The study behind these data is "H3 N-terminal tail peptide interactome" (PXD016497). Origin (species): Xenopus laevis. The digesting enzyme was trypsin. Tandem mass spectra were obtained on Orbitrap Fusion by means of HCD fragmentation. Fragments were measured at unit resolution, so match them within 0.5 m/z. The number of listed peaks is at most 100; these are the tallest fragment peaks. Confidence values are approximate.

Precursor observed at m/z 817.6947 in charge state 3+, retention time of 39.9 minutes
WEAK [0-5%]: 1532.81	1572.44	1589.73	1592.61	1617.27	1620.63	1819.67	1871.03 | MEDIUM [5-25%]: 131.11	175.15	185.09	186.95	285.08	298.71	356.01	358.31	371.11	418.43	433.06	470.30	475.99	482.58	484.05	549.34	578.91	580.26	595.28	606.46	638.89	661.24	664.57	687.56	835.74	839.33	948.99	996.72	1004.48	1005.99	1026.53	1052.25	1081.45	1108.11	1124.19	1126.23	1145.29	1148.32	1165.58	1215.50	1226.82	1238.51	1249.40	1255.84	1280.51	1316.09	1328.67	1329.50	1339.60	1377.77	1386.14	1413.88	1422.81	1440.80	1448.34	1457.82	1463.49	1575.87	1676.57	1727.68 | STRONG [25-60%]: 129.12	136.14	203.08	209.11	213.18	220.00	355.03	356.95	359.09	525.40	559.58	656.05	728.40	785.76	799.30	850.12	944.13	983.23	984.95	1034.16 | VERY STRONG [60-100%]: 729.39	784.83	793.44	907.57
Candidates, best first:
1. HAYGLGEHYNSVEQLDTSTENS [99%]
Modified residues: none
Matched intensity: 33%
Bond coverage: 10 of 21
Stretches of unproven order: H1-A2, G4-E7, H8-V12, T17-T19, N21-S22
Peak identities:
793.44: b14^2
729.39: b13^2
907.57: b16^2
850.12: b15^2
209.11: b2
220.00: y2
656.05: b12-18^2
728.40: b7
203.08: y2-17
136.14: immonium Y
948.99: b17-18^2
433.06: y4-17 or b8^2
606.46: b11-18^2
1052.25: b19^2
1328.67: b12
186.95: b3^2
1457.82: b13
1329.50: b12 M+1